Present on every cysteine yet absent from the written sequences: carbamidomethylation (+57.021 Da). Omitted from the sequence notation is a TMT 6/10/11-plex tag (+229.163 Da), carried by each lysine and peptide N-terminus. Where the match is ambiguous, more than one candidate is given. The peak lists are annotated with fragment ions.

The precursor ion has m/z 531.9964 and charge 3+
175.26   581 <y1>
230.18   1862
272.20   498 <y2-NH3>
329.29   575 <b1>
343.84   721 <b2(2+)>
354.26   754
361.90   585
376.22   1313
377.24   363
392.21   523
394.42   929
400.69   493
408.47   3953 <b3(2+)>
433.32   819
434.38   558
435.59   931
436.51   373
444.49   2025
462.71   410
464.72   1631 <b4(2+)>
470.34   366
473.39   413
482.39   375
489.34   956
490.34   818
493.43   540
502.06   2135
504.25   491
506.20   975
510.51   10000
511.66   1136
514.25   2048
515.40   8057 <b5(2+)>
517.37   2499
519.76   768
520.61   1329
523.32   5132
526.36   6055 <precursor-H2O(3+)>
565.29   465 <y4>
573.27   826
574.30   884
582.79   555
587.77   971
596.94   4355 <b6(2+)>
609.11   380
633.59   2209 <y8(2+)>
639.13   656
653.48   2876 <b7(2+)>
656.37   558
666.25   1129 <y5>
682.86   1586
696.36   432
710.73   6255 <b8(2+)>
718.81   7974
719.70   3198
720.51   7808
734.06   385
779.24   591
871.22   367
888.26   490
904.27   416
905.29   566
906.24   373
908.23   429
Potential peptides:
- VKEITYINR (99%)
Molecular formula: C67[13C]8H126N16[15N]2O19
Theoretical neutral mass: 1592.9656 Da
Bonds covered: 8 of 8
Taxon: Homo sapiens
Measured neutral mass: 1592.967 Da
Residues the ladder does not order: none

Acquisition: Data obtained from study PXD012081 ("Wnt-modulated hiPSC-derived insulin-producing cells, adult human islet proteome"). Sampled organism(s): Homo sapiens. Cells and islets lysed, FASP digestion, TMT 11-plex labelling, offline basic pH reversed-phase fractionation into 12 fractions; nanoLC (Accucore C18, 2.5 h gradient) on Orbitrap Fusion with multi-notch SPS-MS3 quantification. Recorded for this sample: run type: fraction series; material: hiPSC-derived pancreatic endocrine cells and adult pancreatic islets (mixed in TMT pool); extract: basic pH reversed-phase peptide fraction. The proteins were cleaved with trypsin. Instrument: Orbitrap Fusion (fragmentation by CID). Fragments were measured at unit resolution, so match them within 0.5 m/z.